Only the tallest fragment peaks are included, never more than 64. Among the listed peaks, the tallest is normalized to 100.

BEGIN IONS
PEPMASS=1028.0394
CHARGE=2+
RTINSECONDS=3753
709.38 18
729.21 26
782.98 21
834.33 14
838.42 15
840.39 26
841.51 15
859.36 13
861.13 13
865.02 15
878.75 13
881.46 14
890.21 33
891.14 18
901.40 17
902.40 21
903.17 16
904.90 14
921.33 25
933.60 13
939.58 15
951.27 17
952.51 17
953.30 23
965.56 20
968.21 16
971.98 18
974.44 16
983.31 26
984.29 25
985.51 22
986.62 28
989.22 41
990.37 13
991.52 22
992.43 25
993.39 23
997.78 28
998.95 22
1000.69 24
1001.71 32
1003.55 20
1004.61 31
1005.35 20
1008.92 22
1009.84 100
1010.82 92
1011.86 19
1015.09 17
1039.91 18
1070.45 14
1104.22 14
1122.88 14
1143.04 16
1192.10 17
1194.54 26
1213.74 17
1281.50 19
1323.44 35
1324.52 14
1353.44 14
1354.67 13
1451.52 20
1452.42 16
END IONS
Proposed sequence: ITLYLKEDQLEYLEER
Certainty: highly likely
PTMs: none | Monoisotopic mass: 2054.0572 Da | Measured neutral mass: 2054.064 Da
Peak annotations: [(709.38, "y5"), (782.98, "y12++"), (838.42, "y6"), (1194.54, "y9"), (1323.44, "y10"), (1324.52, "y10 iso1"), (1451.52, "y11"), (1452.42, "y11 iso1")]

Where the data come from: Untargeted LC-MS runs of samples labelled Opuntia (prickly pear cactus), in two groups coded E and EndoR that were acquired on different occasions. Proteolytic enzyme: trypsin. How were the ions fragmented? By CID. Expect fragment mass errors of up to 0.5 m/z.